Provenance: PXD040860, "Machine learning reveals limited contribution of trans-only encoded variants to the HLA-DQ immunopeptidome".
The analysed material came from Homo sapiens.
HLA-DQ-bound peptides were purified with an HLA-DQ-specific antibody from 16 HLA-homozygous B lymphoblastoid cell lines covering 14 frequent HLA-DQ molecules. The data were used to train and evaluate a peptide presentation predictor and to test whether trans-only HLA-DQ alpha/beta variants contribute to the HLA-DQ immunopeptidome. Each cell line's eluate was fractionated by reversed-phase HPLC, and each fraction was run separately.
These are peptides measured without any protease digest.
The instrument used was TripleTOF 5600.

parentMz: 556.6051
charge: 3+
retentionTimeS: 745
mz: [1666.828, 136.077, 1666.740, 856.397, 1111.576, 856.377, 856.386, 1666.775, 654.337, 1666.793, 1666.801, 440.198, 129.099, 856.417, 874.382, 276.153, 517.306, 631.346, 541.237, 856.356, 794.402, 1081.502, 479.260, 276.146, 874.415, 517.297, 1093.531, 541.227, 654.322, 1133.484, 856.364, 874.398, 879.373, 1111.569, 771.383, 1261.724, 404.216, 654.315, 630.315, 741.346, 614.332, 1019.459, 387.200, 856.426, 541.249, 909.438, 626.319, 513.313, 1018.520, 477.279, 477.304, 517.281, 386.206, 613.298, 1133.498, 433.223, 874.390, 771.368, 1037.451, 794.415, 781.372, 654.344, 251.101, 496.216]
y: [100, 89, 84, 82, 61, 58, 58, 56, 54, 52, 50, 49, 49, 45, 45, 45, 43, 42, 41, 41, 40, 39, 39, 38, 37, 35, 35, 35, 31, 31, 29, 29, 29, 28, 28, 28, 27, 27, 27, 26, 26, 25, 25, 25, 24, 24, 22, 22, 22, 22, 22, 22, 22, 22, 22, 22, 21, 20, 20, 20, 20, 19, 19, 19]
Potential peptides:
1. EDGRTLSDYNIQKE: 90%
Formula: C69H110N20O28
Precursor error: +8.2 ppm
Share of listed intensity explained: 27%
Cleavages seen: 6 of 13
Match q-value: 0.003
Peak identities: 136.077 [immonium Y], 276.153 [y2], 386.206 [y3-H2O], 404.216 [y3], 440.198 [b4-H2O], 517.297 [y4], 541.237 [b5-H2O], 631.346 [y5], 654.322 [b6-H2O], 741.346 [b7-H2O], 794.402 [y6], 856.377 [b8-H2O], 874.390 [b8], 909.438 [y7], 1019.459 [b9-H2O], 1037.451 [b9], 1133.484 [b10-H2O]